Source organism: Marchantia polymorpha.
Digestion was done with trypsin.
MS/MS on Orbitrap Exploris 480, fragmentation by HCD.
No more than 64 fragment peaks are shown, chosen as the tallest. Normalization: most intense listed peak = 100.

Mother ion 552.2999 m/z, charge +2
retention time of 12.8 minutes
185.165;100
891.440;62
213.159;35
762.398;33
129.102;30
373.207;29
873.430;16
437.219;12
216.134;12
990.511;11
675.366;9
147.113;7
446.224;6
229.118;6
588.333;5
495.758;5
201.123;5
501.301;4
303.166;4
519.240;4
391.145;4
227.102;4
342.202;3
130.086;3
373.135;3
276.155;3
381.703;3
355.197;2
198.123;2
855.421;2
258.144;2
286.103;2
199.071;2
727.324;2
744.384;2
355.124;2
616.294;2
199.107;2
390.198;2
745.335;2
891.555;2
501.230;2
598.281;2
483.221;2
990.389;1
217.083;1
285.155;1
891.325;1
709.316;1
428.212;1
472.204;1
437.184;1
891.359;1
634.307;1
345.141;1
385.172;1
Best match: LVESSSKPEK
Conf.: 99%
PTMs: none | Elemental formula: C47H82N12O18 | Intensity explained: 92% | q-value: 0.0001 | Neutral mass: 1102.585 Da
Ion assignments: 185.17 (a2); 891.44 (y8); 213.16 (b2); 762.40 (y7); 129.10 (y1-18); 373.21 (y3); 873.43 (y8-18); 437.22 (y8-18^2); 216.13 (SK internal); 990.51 (y9); 675.37 (y6); 147.11 (y1); 446.22 (y8^2); 229.12 (VE internal); 588.33 (y5); 495.76 (y9^2); 201.12 (VE-28 internal); 501.30 (y4); 303.17 (SSK internal); 391.15 (ESSS internal); 227.10 (PE internal); 342.20 (b3); 130.09 (y1-17); 276.16 (y2); 381.70 (y7^2); 355.20 (y3-18); 198.12 (SK-18 internal); 258.14 (y2-18); 199.07 (ES-18 internal); 744.38 (y7-18); 199.11 (PE-28 internal); 390.20 (SSSK internal); 217.08 (ES internal); 285.16 (SSK-18 internal)